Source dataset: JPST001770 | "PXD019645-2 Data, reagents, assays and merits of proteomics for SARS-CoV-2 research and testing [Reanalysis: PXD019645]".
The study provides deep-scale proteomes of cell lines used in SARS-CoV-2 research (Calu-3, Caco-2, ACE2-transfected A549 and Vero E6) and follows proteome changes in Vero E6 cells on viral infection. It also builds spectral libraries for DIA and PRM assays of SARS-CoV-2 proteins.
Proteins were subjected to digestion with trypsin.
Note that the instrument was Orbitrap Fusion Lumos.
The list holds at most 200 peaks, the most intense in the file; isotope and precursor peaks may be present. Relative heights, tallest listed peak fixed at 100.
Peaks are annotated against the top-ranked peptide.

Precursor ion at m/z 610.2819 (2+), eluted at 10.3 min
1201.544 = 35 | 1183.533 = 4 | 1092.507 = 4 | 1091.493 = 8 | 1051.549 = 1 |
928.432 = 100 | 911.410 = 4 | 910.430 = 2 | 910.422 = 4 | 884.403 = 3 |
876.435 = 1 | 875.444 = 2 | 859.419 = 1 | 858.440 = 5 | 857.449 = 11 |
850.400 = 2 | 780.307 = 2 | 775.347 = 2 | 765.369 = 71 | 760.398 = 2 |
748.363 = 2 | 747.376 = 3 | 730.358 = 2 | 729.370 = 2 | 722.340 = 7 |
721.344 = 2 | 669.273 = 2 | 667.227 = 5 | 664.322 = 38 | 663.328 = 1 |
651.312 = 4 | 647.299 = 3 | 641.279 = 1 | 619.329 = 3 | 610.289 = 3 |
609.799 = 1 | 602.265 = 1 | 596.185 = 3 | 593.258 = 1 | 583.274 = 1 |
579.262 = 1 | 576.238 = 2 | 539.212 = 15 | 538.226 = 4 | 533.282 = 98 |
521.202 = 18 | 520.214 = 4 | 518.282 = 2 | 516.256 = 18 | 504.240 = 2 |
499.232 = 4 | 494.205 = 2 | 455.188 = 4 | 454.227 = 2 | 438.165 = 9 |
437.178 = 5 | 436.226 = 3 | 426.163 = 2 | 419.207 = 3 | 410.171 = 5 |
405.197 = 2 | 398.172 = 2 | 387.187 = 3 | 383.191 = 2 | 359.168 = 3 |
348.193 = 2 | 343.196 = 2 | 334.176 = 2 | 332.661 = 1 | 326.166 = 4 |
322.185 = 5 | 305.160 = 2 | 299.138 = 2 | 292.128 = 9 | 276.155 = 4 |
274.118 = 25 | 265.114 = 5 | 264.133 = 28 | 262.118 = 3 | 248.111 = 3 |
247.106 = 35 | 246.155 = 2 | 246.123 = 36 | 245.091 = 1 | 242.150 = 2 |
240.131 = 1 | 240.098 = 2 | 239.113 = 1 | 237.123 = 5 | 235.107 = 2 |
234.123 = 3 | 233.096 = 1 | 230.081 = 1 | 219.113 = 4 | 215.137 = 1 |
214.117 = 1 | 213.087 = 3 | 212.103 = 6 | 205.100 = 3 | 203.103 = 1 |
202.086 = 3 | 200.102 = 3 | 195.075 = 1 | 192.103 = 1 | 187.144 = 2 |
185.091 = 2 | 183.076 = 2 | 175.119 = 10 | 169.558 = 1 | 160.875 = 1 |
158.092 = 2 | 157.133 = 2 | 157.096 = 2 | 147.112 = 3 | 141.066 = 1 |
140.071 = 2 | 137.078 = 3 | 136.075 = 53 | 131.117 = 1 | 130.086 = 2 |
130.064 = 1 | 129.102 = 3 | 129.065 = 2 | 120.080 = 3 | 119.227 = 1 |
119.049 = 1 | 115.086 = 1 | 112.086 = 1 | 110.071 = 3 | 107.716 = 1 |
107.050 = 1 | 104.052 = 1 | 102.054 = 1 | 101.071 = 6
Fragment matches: y7 928.432, y4 533.282, y6 765.369, Imm-Y 136.075, y5 664.322, a2 264.133, b2-H2O 274.118, y4-NH3 516.256, b4-NH3 539.212, y1 175.119, b3-NH3 438.165, b2 292.128, y8 1091.493, a1 101.071, int PN 212.103, b3-H2O 437.178, y2 322.185, b3 455.188, y7-NH3 911.410, y7-H2O 910.422, b4-H2O 538.226, int NF-CO 234.123, int PNF 359.168, Imm-F 120.080, y3 436.226, y3-NH3 419.207, int NF 262.118, y5-NH3 647.299, int TM-CO 205.100, Imm-Y isotope 137.078, y2-NH3 305.160, b5-H2O 669.273, y6++ 383.191, y1-NH3 158.092, y5++ 332.661, Imm-M 104.052, int TM 233.096, Imm-R-NH3 112.086
Hits:
1) QYYTMPNFR (confidence 0.99)
Mods: none; Calculated mass: 1218.5492 Da; Share of listed intensity explained: 63%; Backbone bonds with an ion: 8 of 8; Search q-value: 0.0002; Residues whose order the peaks leave open: none